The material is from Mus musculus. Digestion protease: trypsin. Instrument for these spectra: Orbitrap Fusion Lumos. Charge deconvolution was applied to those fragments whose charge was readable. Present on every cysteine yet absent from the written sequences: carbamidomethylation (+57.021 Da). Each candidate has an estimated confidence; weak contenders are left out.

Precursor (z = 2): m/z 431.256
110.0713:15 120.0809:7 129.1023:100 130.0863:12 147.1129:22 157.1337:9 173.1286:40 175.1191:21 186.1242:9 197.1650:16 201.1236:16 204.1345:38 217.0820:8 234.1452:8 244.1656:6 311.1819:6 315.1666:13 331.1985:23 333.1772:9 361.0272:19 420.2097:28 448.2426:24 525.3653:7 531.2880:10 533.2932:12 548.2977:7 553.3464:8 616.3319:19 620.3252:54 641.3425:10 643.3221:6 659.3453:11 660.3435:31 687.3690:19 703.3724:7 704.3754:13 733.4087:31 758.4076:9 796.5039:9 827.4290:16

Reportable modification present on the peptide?
Modifications to report: none.

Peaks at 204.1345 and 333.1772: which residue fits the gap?
gap=129.0427; residue=glutamate (E); residue mass=129.0426

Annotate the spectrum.
- 147.1129: y1 +K
- 204.1345: y2 +G
- 333.1772: y3 +E
- 420.2097: y4 +S
- 533.2932: y5 +L
- 620.3252: y6 +S
- 733.4087: y7 +L
- 129.1023: y1-H2O
- 130.0863: y1-NH3
- 186.1242: y2-H2O
- 315.1666: y3-H2O

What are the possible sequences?
KLSLSEGK (confident, 99%)

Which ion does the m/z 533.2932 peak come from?
The ion y5 accounts for m/z 533.2932: the last 5 residues (LSEGK), charge 1+.